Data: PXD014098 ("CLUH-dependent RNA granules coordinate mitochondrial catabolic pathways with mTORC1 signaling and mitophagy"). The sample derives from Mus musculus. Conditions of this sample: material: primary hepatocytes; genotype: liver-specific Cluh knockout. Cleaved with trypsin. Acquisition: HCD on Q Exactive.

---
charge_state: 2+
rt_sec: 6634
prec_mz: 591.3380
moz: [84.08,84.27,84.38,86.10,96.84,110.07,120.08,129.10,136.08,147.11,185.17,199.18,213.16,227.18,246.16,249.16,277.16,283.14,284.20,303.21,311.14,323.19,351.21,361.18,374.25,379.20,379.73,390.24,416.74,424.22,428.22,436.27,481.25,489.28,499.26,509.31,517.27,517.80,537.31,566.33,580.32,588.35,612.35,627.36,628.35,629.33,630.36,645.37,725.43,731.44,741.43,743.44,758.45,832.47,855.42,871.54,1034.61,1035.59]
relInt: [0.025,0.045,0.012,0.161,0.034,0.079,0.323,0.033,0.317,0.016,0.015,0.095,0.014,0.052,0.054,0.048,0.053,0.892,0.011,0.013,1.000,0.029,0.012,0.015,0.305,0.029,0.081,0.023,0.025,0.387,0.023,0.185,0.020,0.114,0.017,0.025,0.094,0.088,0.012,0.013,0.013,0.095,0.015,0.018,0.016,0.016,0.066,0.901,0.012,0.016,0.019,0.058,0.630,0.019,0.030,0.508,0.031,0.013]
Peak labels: 147.11 is y1; 303.21 is y2; 374.25 is y3; 489.28 is y4; 588.35 is y5; 645.37 is y6; 323.19 is y6 2+; 758.45 is y7; 379.73 is y7 2+; 871.54 is y8; 436.27 is y8 2+; 1034.61 is y9; 517.80 is y9 2+; 311.14 is b2; 424.22 is b3; 537.31 is b4; 129.10 is y1-H2O; 627.36 is y6-H2O; 741.43 is y7-NH3; 283.14 is a2; 509.31 is a4; 199.18 is internal LL-CO; 227.18 is internal LL; 249.16 is internal YL-CO; 277.16 is internal YL; 284.20 is internal LLG; 390.24 is internal YLL; 84.08 is imm K-NH3; 86.10 is imm L/I; 120.08 is imm F; 136.08 is imm Y
Assignment: FYLLGVDARK
Estimated confidence: confident, 99%
Modified residues: none | Monoisotopic mass: 1180.6604 Da | Mass error: +0.8 ppm | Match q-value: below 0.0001 | Protein match: Sarcosine dehydrogenase, mitochondrial (Sardh, Q99LB7) | Protein's organism: Mus musculus | Precursor neutral mass: 1180.661 Da